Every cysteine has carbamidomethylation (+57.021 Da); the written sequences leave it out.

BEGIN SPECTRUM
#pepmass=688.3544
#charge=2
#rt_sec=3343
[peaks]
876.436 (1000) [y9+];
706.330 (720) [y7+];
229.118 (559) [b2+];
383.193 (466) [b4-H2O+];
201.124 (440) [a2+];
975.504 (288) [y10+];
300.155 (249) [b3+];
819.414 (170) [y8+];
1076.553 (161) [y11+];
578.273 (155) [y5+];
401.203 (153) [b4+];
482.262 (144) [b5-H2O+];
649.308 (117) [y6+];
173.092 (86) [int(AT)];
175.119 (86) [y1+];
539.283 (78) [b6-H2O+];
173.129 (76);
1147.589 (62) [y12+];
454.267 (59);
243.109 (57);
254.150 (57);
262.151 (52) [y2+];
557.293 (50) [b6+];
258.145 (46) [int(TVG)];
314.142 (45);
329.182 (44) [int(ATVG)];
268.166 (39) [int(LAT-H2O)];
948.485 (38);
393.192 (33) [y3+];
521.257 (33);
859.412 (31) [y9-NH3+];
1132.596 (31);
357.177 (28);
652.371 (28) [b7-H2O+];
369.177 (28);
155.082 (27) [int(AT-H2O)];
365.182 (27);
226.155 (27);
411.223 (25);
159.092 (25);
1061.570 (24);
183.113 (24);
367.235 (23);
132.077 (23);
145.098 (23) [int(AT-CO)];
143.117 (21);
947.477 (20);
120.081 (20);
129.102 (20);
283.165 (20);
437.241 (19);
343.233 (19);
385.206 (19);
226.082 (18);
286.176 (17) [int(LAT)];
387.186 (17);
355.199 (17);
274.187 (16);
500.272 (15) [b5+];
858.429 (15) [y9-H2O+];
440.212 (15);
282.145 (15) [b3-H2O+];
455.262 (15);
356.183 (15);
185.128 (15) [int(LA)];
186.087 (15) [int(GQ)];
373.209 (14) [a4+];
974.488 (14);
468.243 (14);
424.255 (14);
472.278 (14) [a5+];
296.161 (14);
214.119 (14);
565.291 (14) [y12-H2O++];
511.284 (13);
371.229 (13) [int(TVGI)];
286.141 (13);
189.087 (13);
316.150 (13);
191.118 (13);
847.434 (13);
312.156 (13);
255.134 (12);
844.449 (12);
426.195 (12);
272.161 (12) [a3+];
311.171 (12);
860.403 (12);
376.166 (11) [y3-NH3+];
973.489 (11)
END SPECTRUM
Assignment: DLATVGIGAGQMSR
ID confidence: very strong, 99%
Mods: none
Molecular formula: C56H98N18O20S
Monoisotopic mass: 1374.6925 Da
Error: +1.2 ppm
Share of listed intensity explained: 83%
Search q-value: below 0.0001
From protein: Bifunctional purine biosynthesis protein PurH (purH, A1B5K8)
Neutral mass: 1374.694 Da
Stretches of unproven order: D1-L2, G10-Q11

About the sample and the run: In terms of species, the sample is from Paracoccus denitrificans PD1222. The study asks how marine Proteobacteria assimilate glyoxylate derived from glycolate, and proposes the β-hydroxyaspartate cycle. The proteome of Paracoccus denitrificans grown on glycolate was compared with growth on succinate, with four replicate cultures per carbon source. Conditions of this sample: strain: PD1222; material: cells; time: mid-exponential phase; extract: SDS lysate, tryptic peptides (SP3). For digestion, trypsin was used. Measurements were performed with Q Exactive as the instrument.